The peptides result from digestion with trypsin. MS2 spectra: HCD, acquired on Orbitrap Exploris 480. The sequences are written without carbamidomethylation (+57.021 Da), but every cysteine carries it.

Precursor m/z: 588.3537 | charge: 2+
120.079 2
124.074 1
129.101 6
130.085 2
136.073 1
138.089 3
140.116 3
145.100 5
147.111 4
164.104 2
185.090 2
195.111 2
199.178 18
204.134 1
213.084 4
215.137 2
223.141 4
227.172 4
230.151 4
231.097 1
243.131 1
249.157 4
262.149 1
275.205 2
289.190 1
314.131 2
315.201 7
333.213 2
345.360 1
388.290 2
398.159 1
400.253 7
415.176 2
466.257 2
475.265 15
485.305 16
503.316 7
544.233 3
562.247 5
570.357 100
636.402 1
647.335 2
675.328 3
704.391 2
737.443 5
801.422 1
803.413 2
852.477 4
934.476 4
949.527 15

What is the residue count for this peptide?
Length: 10 residues.

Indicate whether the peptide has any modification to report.
No reportable modification.

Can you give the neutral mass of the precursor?
The m/z less the proton mass (1.00728), all multiplied by 2, is 1174.693 Da.

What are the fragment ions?
120.079 is immonium F; 129.101 is y1-H2O; 130.085 is y1-NH3; 147.111 is y1; 199.178 is a2; 227.172 is b2; 275.205 is y2; 314.131 is internal PDT; 388.290 is y3; 415.176 is internal PDTT; 466.257 is y8-H2O^2+; 475.265 is y8^2+; 562.247 is internal PDTTF; 636.402 is y5; 675.328 is internal PDTTFI; 737.443 is y6; 852.477 is y7; 949.527 is y8

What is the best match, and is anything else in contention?
1. IIPDTTFIKK: 99%